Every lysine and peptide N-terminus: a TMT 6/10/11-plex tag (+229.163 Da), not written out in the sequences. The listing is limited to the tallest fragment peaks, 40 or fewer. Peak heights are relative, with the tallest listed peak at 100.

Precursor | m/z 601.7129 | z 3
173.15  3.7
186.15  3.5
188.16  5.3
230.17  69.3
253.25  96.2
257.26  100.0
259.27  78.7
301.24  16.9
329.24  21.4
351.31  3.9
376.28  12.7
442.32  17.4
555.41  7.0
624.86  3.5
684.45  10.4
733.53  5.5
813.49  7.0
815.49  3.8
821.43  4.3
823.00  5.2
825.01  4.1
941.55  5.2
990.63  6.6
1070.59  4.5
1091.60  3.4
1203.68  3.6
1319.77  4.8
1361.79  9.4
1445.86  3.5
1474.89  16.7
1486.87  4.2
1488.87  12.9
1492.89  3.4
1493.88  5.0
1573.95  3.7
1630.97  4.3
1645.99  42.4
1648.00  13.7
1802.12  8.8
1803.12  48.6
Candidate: VLLEEQEKK (confidence 0.99)
Modifications: only the fixed ones; Monoisotopic mass: 1802.1122 Da; Share of listed intensity explained: 38%; Bond coverage: 8 of 8; Order not shown by the fragments: none
Fragment ions:
tag ion 230.17
a1 301.24
b1 329.24
y1 376.28
b2 442.32
b3 555.41
y6^2 624.86
b4 684.45
y2 733.53
b5 813.49
b6 941.55
y4 990.63
b7 1070.59
y7 1361.79
y8 1474.89
precursor 1803.12

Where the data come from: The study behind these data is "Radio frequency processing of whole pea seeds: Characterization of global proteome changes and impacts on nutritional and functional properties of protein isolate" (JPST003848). This sample is of Lathyrus oleraceus subsp. oleraceus origin. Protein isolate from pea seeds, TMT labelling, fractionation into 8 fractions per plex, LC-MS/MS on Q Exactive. Conditions of this sample: material: seed protein isolate. The digestion used trypsin. The instrument in this experiment was Q Exactive.